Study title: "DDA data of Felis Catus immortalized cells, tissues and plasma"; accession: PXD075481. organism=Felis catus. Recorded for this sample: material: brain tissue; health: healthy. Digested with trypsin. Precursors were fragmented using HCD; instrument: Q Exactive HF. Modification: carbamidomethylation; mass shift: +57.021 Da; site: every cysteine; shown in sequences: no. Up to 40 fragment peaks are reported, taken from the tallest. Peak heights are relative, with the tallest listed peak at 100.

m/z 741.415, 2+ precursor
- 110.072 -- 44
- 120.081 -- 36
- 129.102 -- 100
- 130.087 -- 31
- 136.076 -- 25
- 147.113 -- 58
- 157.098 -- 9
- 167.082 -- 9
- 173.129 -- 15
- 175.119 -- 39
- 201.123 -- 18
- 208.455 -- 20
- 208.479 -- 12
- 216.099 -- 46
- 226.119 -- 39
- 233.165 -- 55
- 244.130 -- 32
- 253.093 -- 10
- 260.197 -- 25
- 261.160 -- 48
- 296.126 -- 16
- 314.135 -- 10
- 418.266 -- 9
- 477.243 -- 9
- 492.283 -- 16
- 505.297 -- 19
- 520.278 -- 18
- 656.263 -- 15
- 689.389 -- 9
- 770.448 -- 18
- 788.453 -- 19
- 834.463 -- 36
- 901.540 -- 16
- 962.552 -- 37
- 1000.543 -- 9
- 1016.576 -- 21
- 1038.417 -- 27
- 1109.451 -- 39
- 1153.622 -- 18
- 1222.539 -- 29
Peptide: KDYLKTDISSALK - 99%
PTMs: none
Share of listed intensity explained: 42%
Cleavages seen: 7 of 12
From protein: Neurofilament medium polypeptide (NEFM, A0ABI7YX24)
Precursor neutral mass: 1480.815 Da
Order taken from the database: K1-D2, Y3-L4, T6-I8, S10-A11
Labelled peaks:
- 110.072 -- 44 (?)
- 120.081 -- 36 (?)
- 129.102 -- 100 (y1-H2O)
- 130.087 -- 31 (y1-NH3)
- 136.076 -- 25 (imm. Y)
- 147.113 -- 58 (y1)
- 157.098 -- 9 (?)
- 167.082 -- 9 (?)
- 173.129 -- 15 (?)
- 175.119 -- 39 (?)
- 201.123 -- 18 (?)
- 208.455 -- 20 (?)
- 208.479 -- 12 (?)
- 216.099 -- 46 (?)
- 226.119 -- 39 (b2-H2O)
- 233.165 -- 55 (?)
- 244.130 -- 32 (b2)
- 253.093 -- 10 (?)
- 260.197 -- 25 (y2)
- 261.160 -- 48 (?)
- 296.126 -- 16 (?)
- 314.135 -- 10 (?)
- 418.266 -- 9 (y4)
- 477.243 -- 9 (?)
- 492.283 -- 16 (a4)
- 505.297 -- 19 (y5)
- 520.278 -- 18 (b4)
- 656.263 -- 15 (?)
- 689.389 -- 9 (?)
- 770.448 -- 18 (?)
- 788.453 -- 19 (?)
- 834.463 -- 36 (y8)
- 901.540 -- 16 (?)
- 962.552 -- 37 (y9)
- 1000.543 -- 9 (?)
- 1016.576 -- 21 (?)
- 1038.417 -- 27 (?)
- 1109.451 -- 39 (?)
- 1153.622 -- 18 (?)
- 1222.539 -- 29 (?)